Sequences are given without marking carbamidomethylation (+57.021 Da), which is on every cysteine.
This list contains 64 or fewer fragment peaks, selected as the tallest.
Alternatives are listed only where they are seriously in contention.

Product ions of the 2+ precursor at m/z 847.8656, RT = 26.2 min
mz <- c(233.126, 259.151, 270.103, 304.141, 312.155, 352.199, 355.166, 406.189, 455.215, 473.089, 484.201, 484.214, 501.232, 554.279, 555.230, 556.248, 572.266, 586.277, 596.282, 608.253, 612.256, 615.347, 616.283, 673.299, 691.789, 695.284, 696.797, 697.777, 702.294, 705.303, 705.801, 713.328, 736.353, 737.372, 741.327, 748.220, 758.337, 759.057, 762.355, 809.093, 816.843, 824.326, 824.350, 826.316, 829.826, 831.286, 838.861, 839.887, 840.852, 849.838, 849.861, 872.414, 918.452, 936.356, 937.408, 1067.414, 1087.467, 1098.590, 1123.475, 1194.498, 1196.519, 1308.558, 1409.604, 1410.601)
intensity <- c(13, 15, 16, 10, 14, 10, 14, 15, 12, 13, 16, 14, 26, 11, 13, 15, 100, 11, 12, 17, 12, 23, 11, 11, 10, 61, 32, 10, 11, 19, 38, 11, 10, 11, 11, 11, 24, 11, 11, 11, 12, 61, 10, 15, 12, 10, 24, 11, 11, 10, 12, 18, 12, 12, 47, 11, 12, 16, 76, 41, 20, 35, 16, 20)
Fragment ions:
y_4: 406.19
y_6 +DS: 608.25
y_7 +S: 695.28
y_8 +E: 824.33
y_9 +L: 937.41
y_11 +GE: 1123.48
y_12 +A: 1194.50
y_13 +N: 1308.56
y_14 +T: 1409.60
y_14²⁺: 705.30
b_5: 501.23
b_6 +A: 572.27
b_8 +GE: 758.34
y_14-NH3²⁺: 696.80
b_5-NH3: 484.20
b_6-NH3: 555.23
b_7-NH3: 612.26
p-H2O²⁺: 838.86
y_14 M+1: 1410.60
Likeliest peptide: DGLTNAGELESDSGSDK (prob. 99%)
Modifications: none; Chemical formula: C66H107N19O33; Calculated monoisotopic mass: 1693.7279 Da; Mass error: -6.6 ppm; Share of listed intensity explained: 53%; Cleavages seen: 9 of 16; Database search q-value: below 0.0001; Species: Homo sapiens; Neutral mass: 1693.717 Da; Order taken from the database: D1-L3, G7-E8, D12-S13, G14-K17

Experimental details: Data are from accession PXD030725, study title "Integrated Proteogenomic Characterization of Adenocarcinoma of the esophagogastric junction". In terms of species, the sample is from Homo sapiens. The protein sample was treated with trypsin for digestion. Mass spectrometer used: autoflex.